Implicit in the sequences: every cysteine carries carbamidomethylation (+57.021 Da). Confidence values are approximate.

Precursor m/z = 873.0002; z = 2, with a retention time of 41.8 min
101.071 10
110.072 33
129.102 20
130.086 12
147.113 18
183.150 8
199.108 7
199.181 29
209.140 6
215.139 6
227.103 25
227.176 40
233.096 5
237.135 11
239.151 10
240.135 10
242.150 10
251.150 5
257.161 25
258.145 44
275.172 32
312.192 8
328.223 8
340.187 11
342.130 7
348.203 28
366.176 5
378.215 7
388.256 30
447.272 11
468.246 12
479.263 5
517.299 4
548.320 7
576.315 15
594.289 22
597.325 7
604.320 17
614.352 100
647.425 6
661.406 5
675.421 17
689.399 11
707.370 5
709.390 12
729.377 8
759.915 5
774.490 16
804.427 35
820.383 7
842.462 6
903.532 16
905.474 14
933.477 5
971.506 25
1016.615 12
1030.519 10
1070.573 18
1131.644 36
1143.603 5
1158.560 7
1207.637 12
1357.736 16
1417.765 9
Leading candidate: LLTPLHVEIDPEIQK [99%]
Elemental formula: C80H133N19O24; Protein: Keratin, type II cytoskeletal 4 (KRT4, P19013); Protein positions: 118-132; Measured neutral mass: 1743.986 Da
Assignments: 614.352 y5, 258.145 y2-NH3, 227.176 b2, 1131.644 b10, 110.072 immonium H, 275.172 y2, 388.256 y3, 199.181 a2, 348.203 internal-PLH, 257.161 y2-H2O, 227.103 internal-PE, 971.506 y8, 129.102 y1-H2O, 1070.573 y9, 147.113 y1, 604.320 y10++, 675.421 b6, 774.490 b7, 1357.736 b12, 903.532 b8, 576.315 internal-PLHVE, 1207.637 y10, 709.390 y12++, 130.086 y1-NH3, 468.246 internal-PEIQ, 1016.615 b9, 237.135 internal-HV, 447.272 internal-PLHV, 340.187 internal-PEI, 689.399 internal-PLHVEI, 101.071 immonium Q, 242.150 internal-IQ, 1417.765 y12, 328.223 b3, 729.377 y6, 312.192 internal-LTP, 342.130 internal-DPE, 597.325 y5-NH3, 199.108 internal-TP, 647.425 a6, 215.139 internal-LT, 209.140 internal-HV-CO, 842.462 y7, 366.176 internal-HVE, 251.150 internal-LH, 479.263 internal-LHVE, 759.915 y13++, 517.299 y4

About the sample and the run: Sample from Homo sapiens. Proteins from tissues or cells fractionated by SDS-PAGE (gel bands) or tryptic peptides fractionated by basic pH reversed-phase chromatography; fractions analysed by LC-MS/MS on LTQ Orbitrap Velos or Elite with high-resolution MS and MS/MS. The sample: clinical group: histologically normal; time: adult; material: esophagus; extract: basic reversed-phase peptide fractionation; method: basic reversed-phase fractionation, LTQ Orbitrap Velos; fraction: 01. Fragmentation = HCD.